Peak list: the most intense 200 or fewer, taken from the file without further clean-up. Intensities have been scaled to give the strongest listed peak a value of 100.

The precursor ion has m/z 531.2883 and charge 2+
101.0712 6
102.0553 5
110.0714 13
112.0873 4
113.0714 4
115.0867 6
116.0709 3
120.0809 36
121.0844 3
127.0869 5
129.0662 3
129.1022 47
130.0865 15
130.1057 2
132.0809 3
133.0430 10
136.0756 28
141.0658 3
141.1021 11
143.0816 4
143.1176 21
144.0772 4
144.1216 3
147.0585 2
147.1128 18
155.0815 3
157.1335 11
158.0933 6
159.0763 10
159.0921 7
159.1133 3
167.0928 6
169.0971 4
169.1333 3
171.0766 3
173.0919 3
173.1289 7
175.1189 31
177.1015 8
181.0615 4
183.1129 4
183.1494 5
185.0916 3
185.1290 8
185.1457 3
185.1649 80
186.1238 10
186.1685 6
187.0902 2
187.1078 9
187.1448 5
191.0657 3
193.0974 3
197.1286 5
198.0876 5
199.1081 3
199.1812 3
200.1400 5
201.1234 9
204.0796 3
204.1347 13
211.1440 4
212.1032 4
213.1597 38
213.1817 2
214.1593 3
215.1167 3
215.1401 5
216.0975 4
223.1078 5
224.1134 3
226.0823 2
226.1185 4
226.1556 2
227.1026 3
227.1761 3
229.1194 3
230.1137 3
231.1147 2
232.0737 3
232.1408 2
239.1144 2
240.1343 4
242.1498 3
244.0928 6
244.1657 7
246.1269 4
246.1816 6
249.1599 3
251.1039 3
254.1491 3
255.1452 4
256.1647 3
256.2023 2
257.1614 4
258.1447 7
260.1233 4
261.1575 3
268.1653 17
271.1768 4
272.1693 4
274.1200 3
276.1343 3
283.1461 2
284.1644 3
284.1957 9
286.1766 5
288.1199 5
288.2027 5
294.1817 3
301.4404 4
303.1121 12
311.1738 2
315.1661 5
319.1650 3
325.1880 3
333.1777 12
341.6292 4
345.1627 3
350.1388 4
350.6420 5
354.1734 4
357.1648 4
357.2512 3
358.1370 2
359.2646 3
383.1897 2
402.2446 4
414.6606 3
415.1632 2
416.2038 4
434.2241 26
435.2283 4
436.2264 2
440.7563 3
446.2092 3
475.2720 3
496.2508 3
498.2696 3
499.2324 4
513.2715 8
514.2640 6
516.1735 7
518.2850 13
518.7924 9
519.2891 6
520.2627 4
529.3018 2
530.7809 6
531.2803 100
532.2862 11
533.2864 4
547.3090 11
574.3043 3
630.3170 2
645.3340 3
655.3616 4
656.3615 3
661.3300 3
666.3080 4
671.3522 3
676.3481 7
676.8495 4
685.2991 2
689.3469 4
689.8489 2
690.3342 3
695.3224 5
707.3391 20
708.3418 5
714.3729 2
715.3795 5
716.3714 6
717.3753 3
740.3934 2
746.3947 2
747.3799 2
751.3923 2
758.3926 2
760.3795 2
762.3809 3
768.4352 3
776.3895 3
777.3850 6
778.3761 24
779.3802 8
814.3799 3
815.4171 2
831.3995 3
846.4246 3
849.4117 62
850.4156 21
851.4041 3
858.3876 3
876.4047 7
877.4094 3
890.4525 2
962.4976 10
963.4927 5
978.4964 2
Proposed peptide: VLAAC[Carbamidomethyl]LTE[Carbamidomethyl]K
ID confidence: moderate
Marked peaks:
m/z 129.1022: y1-H2O
m/z 130.0865: y1-NH3
m/z 130.1057: y1-H2O M+1
m/z 133.0430: imm. C(cam)
m/z 147.1128: y1
m/z 185.1649: a2
m/z 186.1685: a2 M+1
m/z 213.1597: b2
m/z 256.1647: int LAA
m/z 256.2023: a3
m/z 284.1957: b3
m/z 303.1121: int AAC[Carbamidomethyl]
m/z 315.1661: y2-H2O
m/z 333.1777: y2
m/z 354.1734: y5^2
m/z 416.2038: y7-H2O^2
m/z 434.2241: y3
m/z 435.2283: y3 M+1
m/z 446.2092: int AC[Carbamidomethyl]LT
m/z 529.3018: y4-H2O
m/z 547.3090: y4
m/z 707.3391: y5
m/z 708.3418: y5 M+1
m/z 778.3761: y6
m/z 779.3802: y6 M+1
m/z 831.3995: y7-H2O
m/z 849.4117: y7
m/z 850.4156: y7 M+1
m/z 962.4976: y8
m/z 963.4927: y8 M+1

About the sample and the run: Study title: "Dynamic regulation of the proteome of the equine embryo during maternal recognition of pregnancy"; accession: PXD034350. The sample comes from Equus caballus. The proteins underwent trypsin digestion. For these measurements the instrument was Q Exactive HF and fragmentation was done by HCD.